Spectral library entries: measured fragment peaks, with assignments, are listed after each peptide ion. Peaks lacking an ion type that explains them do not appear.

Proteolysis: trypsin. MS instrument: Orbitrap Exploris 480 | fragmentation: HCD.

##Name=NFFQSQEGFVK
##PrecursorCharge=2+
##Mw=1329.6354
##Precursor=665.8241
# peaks
234.1234  100 <a(2)>
120.0806  81 <immonium F>
1069.5294  53 <y(9)>
794.4033  51 <y(7)>
922.4612  29 <y(8)>
262.1185  29 <b(2)>
905.4354  25 <y(8)-NH3>
409.1862  20 <b(3)>
450.2701  16 <y(4)>
147.1126  12 <y(1)>
579.3129  11 <y(5)>
707.3719  8 <y(6)>
276.1342  8 <FQ internal>
904.4510  7 <y(8)-H2O>
267.1491  6 <FF-CO internal>
246.1810  6 <y(2)>
130.0861  5 <y(1)-NH3>
129.1020  5 <y(1)-H2O>
245.0922  4 <b(2)-NH3>
452.7288  4 <y(8)-H2O 2+>
393.2491  4 <y(3)>
392.1588  4 <b(3)-NH3>
690.3453  3 <y(6)-NH3>
391.1760  3 <b(3)-H2O>
334.1393  3 <EGF internal>
216.0978  3 <QS internal>
1051.5225  2 <y(9)-H2O>
1052.5054  2 <y(9)-NH3>
526.7556  2 <y(9)-NH3 2+>
327.1292  2 <SQE-H2O internal>
295.1430  2 <FF internal>
689.3615  2 <y(6)-H2O>
345.1396  2 <SQE internal>
561.3037  2 <y(5)-H2O>
END
Match confidence: 99%

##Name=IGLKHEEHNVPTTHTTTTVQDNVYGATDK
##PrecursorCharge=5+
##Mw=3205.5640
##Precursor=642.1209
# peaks
654.3086  100 <y(6)>
491.2452  65 <y(5)>
579.3057  58 <b(10) 2+>
136.0754  35 <immonium Y>
529.7717  26 <b(9) 2+>
990.4996  18 <b(18)-H2O 2+>
129.1020  16 <y(1)-H2O>
363.1867  15 <y(3)>
780.7233  13 <b(21) 3+>
753.3779  13 <y(7)>
262.1392  12 <y(2)>
1049.0374  12 <b(19) 2+>
666.6721  12 <b(18) 3+>
244.0925  10 <QD internal>
434.2235  9 <y(4)>
327.6577  9 <y(6) 2+>
1157.6022  9 <b(10)>
1040.0320  9 <b(19)-H2O 2+>
633.3236  8 <b(17) 3+ isotope>
147.1125  8 <y(1)>
230.0770  8 <DN internal>
110.0711  8 <immonium H>
982.4412  8 <y(9)>
999.5062  7 <b(18) 2+>
472.7503  7 <b(8) 2+>
742.3817  6 <b(20) 3+>
1170.5876  6 <b(21) 2+>
632.9898  5 <b(17) 3+>
867.4208  5 <y(8)>
948.9761  5 <b(17) 2+>
358.1344  5 <QDN internal>
221.0919  5 <YG internal>
565.6244  5 <b(15) 3+>
699.6938  5 <b(19) 3+>
473.2327  5 <y(5)-H2O>
818.7382  4 <b(22) 3+>
965.4219  4 <y(9)-NH3>
636.2971  4 <y(6)-H2O>
END
Match confidence: 99%

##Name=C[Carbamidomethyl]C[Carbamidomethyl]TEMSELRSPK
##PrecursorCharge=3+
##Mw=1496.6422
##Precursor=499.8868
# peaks
133.0427  100 <a(1)>
589.2968  82 <y(10) 2+>
816.4556  79 <y(7)>
474.2513  55 <y(8) 2+>
947.4963  51 <y(8)>
231.0972  46 <TE internal>
600.3811  40 <y(5)>
669.3122  38 <y(11) 2+>
203.1021  36 <TE-CO internal>
538.7730  31 <y(9) 2+>
729.4238  29 <y(6)>
408.7314  27 <y(7) 2+>
321.0679  26 <b(2)>
300.6944  24 <y(5) 2+>
529.7679  24 <y(9)-H2O 2+>
551.1571  20 <b(4)>
493.8836  20 <p-H2O 3+>
244.1653  19 <y(2)>
1076.5372  17 <y(9)>
487.2986  17 <y(4)>
129.1020  17 <y(1)-H2O>
533.1473  17 <b(4)-H2O>
798.4452  14 <y(7)-H2O>
799.4361  13 <y(7)-NH3>
185.0920  13 <SP internal>
331.1969  11 <y(3)>
660.8027  11 <y(11)-NH3 2+>
262.0854  11 <C[Carbamidomethyl]T internal>
234.0898  10 <C[Carbamidomethyl]T-CO internal>
391.1272  10 <C[Carbamidomethyl]TE internal>
422.1158  10 <b(3)>
147.1126  9 <y(1)>
580.2902  9 <y(10)-H2O 2+>
373.1170  8 <C[Carbamidomethyl]TE-H2O internal>
293.0732  8 <a(2)>
217.0819  7 <SE internal>
582.3704  7 <y(5)-H2O>
226.1541  6 <y(2)-H2O>
486.2681  6 <SELR internal>
END
Match confidence: 99%

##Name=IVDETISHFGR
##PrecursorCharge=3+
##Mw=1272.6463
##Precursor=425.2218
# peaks
603.2982  100 <y(5)>
185.1643  72 <a(2)>
245.0764  41 <DE internal>
716.3821  35 <y(6)>
817.4291  35 <y(7)>
516.2664  30 <y(4)>
217.0814  28 <DE-CO internal>
379.2079  26 <y(3)>
531.2530  24 <y(9) 2+>
328.1131  22 <DET-H2O internal>
346.1234  21 <DET internal>
409.2182  16 <y(7) 2+>
215.1021  15 <VD internal>
187.1436  15 <TI-CO internal>
302.1524  14 <y(5) 2+>
232.1401  13 <y(2)>
213.1594  11 <b(2)>
946.4700  10 <y(8)>
1061.4982  10 <y(9)>
473.7393  9 <y(8) 2+>
110.0710  8 <immonium H>
175.1185  8 <y(1)>
358.6943  8 <y(6) 2+>
464.7336  8 <y(8)-H2O 2+>
580.7875  8 <y(10) 2+>
225.0976  7 <SH internal>
258.6372  7 <y(4) 2+>
187.1071  6 <VD-CO internal>
522.2467  6 <y(9)-H2O 2+>
585.2899  5 <y(5)-H2O>
231.0973  4 <ET internal>
445.1916  4 <VDET internal>
400.2149  4 <y(7)-H2O 2+>
372.1650  4 <SHF internal>
344.1451  4 <VDE internal>
213.0866  4 <ET-H2O internal>
586.2712  3 <y(5)-NH3>
362.1818  3 <y(3)-NH3>
215.1384  3 <TI internal>
158.0920  2 <y(1)-NH3>
799.4178  2 <y(7)-H2O>
800.4075  2 <y(7)-NH3>
540.2651  2 <b(5)-H2O>
928.4644  2 <y(8)-H2O>
285.1343  2 <HF internal>
203.1021  2 <ET-CO internal>
215.1140  2 <y(2)-NH3>
197.1031  2 <SH-CO internal>
699.3542  2 <y(6)-NH3>
499.2413  2 <y(4)-NH3>
END
Match confidence: 99%

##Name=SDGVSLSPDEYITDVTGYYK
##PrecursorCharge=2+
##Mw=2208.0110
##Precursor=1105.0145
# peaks
1563.7183  100 <y(13)>
1650.7487  53 <y(14)>
260.0876  35 <b(3)>
946.4518  30 <y(8)>
331.1607  24 <a(4)>
631.3074  21 <y(5)>
1850.8624  18 <y(16)>
1059.5376  17 <y(9)>
1222.5964  15 <y(10)>
359.1548  14 <b(4)>
428.1766  14 <b(5)-H2O>
730.3759  13 <y(6)>
129.1020  12 <y(1)-H2O>
446.1868  12 <b(5)>
845.4026  11 <y(7)>
541.2593  11 <b(6)-H2O>
310.1758  10 <y(2)>
530.2600  10 <y(4)>
418.1911  10 <a(5)>
1763.8339  9 <y(15)>
288.1550  9 <SLS internal>
628.2905  9 <b(7)-H2O>
1351.6371  9 <y(11)>
531.2780  8 <a(6)>
1466.6615  8 <y(12)>
646.3043  7 <b(7)>
782.3613  7 <y(13) 2+>
201.1228  7 <SL internal>
505.1921  7 <PDEY internal>
203.0660  7 <b(2)>
244.1290  6 <GVS internal>
825.8829  6 <y(14) 2+>
226.1186  6 <GVS-H2O internal>
136.0756  5 <immonium Y>
341.1448  5 <b(4)-H2O>
270.1449  5 <SLS-H2O internal>
618.3112  5 <a(7)>
559.2703  5 <b(6)>
173.1282  4 <SL-CO internal>
272.1244  4 <DGV internal>
147.1125  4 <y(1)>
1545.7058  4 <y(13)-H2O>
END
Match confidence: 99%